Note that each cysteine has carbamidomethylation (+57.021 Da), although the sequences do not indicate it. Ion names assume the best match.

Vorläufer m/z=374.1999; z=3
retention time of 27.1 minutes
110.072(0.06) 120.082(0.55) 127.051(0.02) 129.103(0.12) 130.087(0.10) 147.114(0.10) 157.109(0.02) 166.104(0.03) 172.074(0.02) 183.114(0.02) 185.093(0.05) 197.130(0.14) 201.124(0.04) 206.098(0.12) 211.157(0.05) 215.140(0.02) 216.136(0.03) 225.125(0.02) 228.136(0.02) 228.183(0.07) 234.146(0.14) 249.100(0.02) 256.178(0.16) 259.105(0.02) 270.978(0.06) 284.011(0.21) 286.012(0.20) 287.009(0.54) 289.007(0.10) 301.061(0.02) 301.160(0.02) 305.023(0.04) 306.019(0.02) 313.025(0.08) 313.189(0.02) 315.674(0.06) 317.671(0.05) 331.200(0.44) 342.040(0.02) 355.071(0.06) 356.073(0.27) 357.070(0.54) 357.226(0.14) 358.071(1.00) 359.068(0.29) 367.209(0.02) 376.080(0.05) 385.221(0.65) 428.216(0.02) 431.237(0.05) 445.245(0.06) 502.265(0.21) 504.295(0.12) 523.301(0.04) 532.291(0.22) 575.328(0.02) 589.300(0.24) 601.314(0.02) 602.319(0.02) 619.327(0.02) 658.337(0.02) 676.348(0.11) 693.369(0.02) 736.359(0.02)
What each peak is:
y1	147.114
y2	234.146
y3	331.200
y3++	166.104
y4	445.245
y5	502.265
y6	589.300
b2	256.178
b3	385.221
b4	532.291
b5	619.327
b6	676.348
y1-H2O	129.103
y1-NH3	130.087
y2-H2O	216.136
y3-H2O	313.189
y4-NH3	428.216
b3-H2O	367.209
b5-H2O	601.314
b5-H2O++	301.160
b6-H2O	658.337
a2	228.183
a3	357.226
a4	504.295
int. GN	172.074
int. PS	185.093
int. SGN	259.105
immonium F	120.082
First choice: RVEFSGNPSK, probability 99%
Modifications: none; Mass error: +9.4 ppm; Matched intensity: 46%; Backbone bonds with an ion: 8 of 9; Protein match: Sodium channel regulatory subunit beta-2 (SCN2B, O60939); Protein positions: 98-107; Residues the ladder does not order: R1-V2

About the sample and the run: The specimen is from Homo sapiens. Fragmentation used: HCD.